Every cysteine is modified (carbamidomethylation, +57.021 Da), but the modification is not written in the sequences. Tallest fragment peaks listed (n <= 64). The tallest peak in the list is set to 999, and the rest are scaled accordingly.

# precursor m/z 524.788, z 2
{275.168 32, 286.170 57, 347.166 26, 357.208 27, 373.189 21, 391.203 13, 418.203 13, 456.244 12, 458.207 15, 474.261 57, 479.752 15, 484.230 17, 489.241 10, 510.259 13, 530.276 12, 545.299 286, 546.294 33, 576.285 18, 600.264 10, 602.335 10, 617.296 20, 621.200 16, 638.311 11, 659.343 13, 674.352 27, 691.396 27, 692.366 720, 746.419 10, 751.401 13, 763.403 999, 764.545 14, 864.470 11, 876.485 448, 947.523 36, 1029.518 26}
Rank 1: TAIAFAQAGAK 0.99
Calculated mass: 1047.5713 Da
Explained intensity: 88%
Cleavages seen: 7 of 10
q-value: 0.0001
Source protein: NAD(P)-binding protein (PDIGIT_LOCUS2719, A0A9W4XR56)
Position in protein: 56-66
Peptide ends: one end was not made by the enzyme
Residues the ladder does not order: Q7-A8, G9-K11
Fragment ions:
- y3, 275.168
- b3, 286.170
- int FAQ, 347.166
- b4, 357.208
- int AFAQ, 418.203
- y5, 474.261
- y6, 545.299
- y7, 692.366
- y8, 763.403
- y9, 876.485
- y10, 947.523

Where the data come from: Sample from Periconia digitata. The sample: strain: Y3 (CNCM I-4278); material: mycelium. The peptides result from digestion with trypsin. Instrument of acquisition: timsTOF Pro.